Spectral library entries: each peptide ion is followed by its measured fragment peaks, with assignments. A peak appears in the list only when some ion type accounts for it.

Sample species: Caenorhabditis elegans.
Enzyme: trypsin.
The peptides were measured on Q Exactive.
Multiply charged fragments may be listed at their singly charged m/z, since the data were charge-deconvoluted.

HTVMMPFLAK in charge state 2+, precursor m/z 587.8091
147.11	817	y1
218.15	693	y2
239.11	999	b2
575.36	585	y5
600.26	664	b5
1037.56	369	y9
Probability: 0.99